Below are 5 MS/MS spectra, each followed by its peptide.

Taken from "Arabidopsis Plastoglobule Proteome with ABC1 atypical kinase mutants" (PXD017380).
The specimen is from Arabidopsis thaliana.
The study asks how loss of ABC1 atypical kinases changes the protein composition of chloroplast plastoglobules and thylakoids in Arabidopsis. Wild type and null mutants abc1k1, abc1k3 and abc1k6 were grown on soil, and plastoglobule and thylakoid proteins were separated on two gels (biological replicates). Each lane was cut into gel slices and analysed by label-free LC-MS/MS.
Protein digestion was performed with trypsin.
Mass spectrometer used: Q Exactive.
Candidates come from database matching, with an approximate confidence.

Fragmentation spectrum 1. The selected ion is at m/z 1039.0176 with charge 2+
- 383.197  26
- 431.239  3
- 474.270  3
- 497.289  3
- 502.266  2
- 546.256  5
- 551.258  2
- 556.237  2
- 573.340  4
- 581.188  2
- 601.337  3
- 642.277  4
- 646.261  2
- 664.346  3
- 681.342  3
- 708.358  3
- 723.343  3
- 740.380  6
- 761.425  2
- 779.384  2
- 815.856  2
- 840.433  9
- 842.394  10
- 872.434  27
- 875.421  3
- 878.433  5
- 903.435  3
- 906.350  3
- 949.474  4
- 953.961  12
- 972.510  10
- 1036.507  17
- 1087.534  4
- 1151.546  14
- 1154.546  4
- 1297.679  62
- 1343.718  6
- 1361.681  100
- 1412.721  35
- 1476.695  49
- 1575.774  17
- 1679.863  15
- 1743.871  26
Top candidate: GIYPAVDPLDSTSTM[Oxidation]LQPR
Match confidence: very likely
PTMs: oxidation on M15
Ions assigned: y3-17 383.197; a5 474.270; b5 502.266; a6 573.340; b6 601.337; y12^2 681.342; y14-18^2 779.384; y16-64^2 840.433; y16^2 872.434; y8 949.474; y17^2 953.961; y9-64 972.510; y9 1036.507; y10-64 1087.534; y10 1151.546; y12-64 1297.679; y12 1361.681; y13 1476.695; y14 1575.774; y16-64 1679.863; y16 1743.871

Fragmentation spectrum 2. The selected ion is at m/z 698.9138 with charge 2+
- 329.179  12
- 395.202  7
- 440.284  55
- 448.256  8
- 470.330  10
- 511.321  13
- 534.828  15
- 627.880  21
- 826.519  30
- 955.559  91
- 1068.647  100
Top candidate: AASVIEEARPLLK
Match confidence: very likely
PTMs: none
Ions assigned: b4 329.179; y4 470.330; y9^2 534.828; y11^2 627.880; y7 826.519; y8 955.559; y9 1068.647

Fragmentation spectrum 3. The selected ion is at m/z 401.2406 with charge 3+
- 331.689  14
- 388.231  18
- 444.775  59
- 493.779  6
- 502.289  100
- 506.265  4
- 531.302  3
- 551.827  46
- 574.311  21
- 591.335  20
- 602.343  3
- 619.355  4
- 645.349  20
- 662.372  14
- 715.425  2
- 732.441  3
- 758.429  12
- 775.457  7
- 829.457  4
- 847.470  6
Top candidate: VVDLLAPYRR
Match confidence: near certain
PTMs: none
Ions assigned: y5^2 331.689; y6^2 388.231; y7^2 444.775; y8-17^2 493.779; y8^2 502.289; y9^2 551.827; y4-17 574.311; y4 591.335; y5-17 645.349; y5 662.372; y6-17 758.429; y6 775.457

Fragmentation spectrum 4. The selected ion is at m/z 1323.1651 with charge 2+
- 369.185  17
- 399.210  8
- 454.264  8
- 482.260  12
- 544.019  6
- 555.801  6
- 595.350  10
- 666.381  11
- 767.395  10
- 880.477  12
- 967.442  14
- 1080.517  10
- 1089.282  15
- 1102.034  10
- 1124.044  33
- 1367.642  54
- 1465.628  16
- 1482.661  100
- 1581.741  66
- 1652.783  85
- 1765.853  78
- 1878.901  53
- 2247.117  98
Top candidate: DGLLPGDVILAVDGTELSNSGSDSVSK
Match confidence: very likely
PTMs: none
Ions assigned: int. PGDVI 482.260; int. PGDVIL 595.350; b8 767.395; b9 880.477; y10 967.442; y11 1080.517; y23^2 1124.044; y14 1367.642; y15-17 1465.628; y15 1482.661; y16 1581.741; y17 1652.783; y18 1765.853; y19 1878.901; y23 2247.117

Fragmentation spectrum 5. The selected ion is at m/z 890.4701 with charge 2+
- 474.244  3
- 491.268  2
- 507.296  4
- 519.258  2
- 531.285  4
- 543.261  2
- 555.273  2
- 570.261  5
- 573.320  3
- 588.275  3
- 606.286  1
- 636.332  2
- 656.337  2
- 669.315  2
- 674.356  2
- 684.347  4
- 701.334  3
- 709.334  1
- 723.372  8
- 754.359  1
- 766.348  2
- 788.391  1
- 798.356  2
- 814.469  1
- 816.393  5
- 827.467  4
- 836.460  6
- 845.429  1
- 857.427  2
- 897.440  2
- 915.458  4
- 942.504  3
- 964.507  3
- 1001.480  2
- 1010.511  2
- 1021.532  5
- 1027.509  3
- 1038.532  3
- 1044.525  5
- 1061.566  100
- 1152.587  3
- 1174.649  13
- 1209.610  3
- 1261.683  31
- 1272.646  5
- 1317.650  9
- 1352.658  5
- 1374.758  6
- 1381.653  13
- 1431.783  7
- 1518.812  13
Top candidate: FNSGLSLPQLSENFVK
Match confidence: near certain
PTMs: none
Ions assigned: y8-17^2 474.244; y4 507.296; b5 519.258; y9^2 531.285; b6-18 588.275; b6 606.286; y5 636.332; y6 723.372; y7 836.460; y8 964.507; y9-17 1044.525; y9 1061.566; y10 1174.649; y11 1261.683; y12 1374.758; y13 1431.783; y14 1518.812